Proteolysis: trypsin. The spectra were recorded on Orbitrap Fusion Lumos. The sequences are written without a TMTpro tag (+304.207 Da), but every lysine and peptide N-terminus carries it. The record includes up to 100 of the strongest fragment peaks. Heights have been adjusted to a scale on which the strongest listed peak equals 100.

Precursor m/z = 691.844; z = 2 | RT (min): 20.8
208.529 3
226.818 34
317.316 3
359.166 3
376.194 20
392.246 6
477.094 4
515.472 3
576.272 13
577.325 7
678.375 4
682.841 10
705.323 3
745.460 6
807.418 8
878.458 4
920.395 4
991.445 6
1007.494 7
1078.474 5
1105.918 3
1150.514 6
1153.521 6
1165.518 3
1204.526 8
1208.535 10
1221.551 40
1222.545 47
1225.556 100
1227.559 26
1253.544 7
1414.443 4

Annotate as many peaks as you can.
| m/z | ion |
|---|---|
| 376.194 | y4 |
| 576.272 | y6 +AQ(+0.98) |
| 705.323 | y7 +E |
| 920.395 | y9 +NT |
| 991.445 | y10 +A |
| 392.246 | b1 +S |
| 577.325 | b3 +AN |
| 678.375 | b4 +T |
| 807.418 | b5 +E |
| 878.458 | b6 +A |
| 1007.494 | b7 +Q(+0.98) |
| 359.166 | y4-NH3 |
| 682.841 | precursor-H2O^2 |

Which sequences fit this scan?
SANTEAQ(+0.98)GSGR, probability 99%

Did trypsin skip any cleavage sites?
Count: 0.

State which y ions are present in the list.
y4, y6, y7, y9 and y10.

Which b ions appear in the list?
b1, b3, b4, b5, b6 and b7.